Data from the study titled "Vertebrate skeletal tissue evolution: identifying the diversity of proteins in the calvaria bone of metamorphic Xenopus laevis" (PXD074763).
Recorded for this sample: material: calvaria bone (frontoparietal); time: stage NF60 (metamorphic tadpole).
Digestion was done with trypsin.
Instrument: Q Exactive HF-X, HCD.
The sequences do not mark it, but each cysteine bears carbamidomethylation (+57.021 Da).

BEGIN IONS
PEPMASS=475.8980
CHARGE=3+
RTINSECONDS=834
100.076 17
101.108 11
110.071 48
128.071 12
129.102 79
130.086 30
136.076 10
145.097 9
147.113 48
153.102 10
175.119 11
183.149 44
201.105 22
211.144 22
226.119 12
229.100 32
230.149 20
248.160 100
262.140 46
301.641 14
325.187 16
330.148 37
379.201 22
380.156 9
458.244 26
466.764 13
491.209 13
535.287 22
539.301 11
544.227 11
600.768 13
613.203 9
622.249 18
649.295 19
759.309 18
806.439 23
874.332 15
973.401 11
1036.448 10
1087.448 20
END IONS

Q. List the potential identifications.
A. KPLNVDHMNDDK (confidence 99%)

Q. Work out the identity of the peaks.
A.
129.102	y1-H2O
147.113	y1
110.071	imm H
262.140	y2
130.086	y1-NH3
1087.448	y9
649.295	y11²⁺
622.249	y5
759.309	y6
325.187	b6-H2O²⁺
874.332	y7
600.768	y10²⁺
491.209	y4
544.227	y9²⁺
101.108	a1
973.401	y8
380.156	y6²⁺

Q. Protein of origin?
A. Troponin T3, fast skeletal type (XELAEV_18022015mg, A0A974D3K4), residues 204 to 215; it is shared, with other genes numbering 6.

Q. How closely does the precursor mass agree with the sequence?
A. The error is +0.3 ppm, given a calculated m/z of 475.8979.

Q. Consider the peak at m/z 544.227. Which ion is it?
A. Identity of m/z 544.227: y9²⁺ - the last 9 residues (NVDHMNDDK), charge 2+.